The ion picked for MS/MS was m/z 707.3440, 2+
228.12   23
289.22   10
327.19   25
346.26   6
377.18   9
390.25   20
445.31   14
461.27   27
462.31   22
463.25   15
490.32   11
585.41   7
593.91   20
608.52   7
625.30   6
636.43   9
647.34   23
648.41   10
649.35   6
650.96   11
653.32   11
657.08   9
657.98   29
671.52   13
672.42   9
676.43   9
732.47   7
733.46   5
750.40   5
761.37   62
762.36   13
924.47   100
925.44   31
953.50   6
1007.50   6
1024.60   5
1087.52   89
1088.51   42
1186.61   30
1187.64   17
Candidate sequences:
* INVYYNE(cam)ATGGR (confidence 90%)
Chemical formula: C61H92N18O21 | Theoretical neutral mass: 1412.6684 Da | Share of listed intensity explained: 79% | Backbone bonds with an ion: 9 of 11 | Residues whose order the peaks leave open: G10-R12
Peaks accounted for: 228.12: b2; 289.22: y3; 327.19: b3; 390.25: y4; 461.27: y5; 490.32: b4; 593.91: y10(2+); 625.30: a5; 636.43: b5-NH3; 647.34: y6; 648.41: y6 iso1; 650.96: y11(2+); 653.32: b5; 750.40: b6-NH3; 761.37: y7; 762.36: y7 iso1; 924.47: y8; 925.44: y8 iso1; 953.50: b7; 1007.50: b8-NH3; 1024.60: b8; 1087.52: y9; 1088.51: y9 iso1; 1186.61: y10; 1187.64: y10 iso1

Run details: Sample source (organism): Euglena gracilis. The sample: strain: Z1; medium: Hutner's medium; material: flagellar fraction. Enzyme: trypsin. Acquired on LTQ Orbitrap Velos with CID. Low-resolution MS/MS; allow 0.5 m/z on fragment masses.